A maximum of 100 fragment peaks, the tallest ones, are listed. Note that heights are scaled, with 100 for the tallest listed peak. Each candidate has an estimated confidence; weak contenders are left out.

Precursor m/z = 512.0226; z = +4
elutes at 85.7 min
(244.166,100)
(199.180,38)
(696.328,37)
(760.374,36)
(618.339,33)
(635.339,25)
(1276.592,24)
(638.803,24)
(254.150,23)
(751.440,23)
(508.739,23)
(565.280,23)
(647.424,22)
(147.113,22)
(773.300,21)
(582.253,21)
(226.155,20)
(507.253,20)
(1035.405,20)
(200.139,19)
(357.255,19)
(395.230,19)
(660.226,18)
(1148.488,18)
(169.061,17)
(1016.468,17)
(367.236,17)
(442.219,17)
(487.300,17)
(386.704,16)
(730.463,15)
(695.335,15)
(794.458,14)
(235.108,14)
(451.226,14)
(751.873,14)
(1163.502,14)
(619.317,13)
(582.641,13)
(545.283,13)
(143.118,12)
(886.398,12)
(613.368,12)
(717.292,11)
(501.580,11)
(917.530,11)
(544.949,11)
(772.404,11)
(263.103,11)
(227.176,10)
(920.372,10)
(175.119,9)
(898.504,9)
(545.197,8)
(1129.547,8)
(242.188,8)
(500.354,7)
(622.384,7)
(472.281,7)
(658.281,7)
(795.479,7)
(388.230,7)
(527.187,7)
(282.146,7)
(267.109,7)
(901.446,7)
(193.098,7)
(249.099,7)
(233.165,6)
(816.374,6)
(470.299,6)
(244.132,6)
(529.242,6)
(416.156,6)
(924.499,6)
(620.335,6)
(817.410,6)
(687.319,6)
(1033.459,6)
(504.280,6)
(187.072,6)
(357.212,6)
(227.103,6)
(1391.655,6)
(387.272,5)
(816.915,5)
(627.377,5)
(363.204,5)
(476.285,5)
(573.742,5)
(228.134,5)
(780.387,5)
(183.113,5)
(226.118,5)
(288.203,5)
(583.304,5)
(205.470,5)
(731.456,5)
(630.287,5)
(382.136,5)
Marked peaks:
147.11  y1+
169.06  b2-H2O+
187.07  b2+
199.18  int IL-CO
226.16  y2-H2O+
227.18  int IL
235.11  int DF-CO
242.19  int IK
244.17  y2+
249.10  int EH-H2O
263.10  int DF
267.11  int EH
282.15  b3-H2O+
357.21  int IKD
357.26  y3+
382.14  int DEH
386.70  y6++
395.23  b4-H2O+
416.16  int HYD
442.22  y7-H2O++
451.23  y7++
470.30  int LIKD
472.28  y4+
504.28  int IKDF
507.25  y12+++
508.74  y8++
529.24  int HYDI
544.95  y13+++
545.20  int DEHY
545.28  y13+++ 13C
565.28  y9++
582.64  y14+++
620.34  y15+++
635.34  y5+
687.32  y11-H2O++
696.33  y11++
751.44  b7-H2O+
751.87  y12-NH3++
760.37  y12++
772.40  y6+
816.92  y13++
817.41  y13++ 13C
898.50  b8-H2O+
901.45  y7+
1016.47  y8+
1129.55  y9+
1391.66  y11+
Peptide call: EGILIKDFLDEHYDIPK (prob. 0.99)
Calculated mass: 2044.0517 Da
Precursor error: +4.7 ppm
Intensity explained: 55%
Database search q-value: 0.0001
Protein's organism: Homo sapiens

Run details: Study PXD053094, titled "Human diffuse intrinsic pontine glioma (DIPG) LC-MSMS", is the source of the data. This sample is of Homo sapiens origin. Sample details: material: anti-Flag immunoprecipitate from whole-cell lysate; extract: Flag affinity pull-down, SDS-PAGE gel bands. The digest was prepared with trypsin. How were the spectra acquired? On Q Exactive HF, using HCD.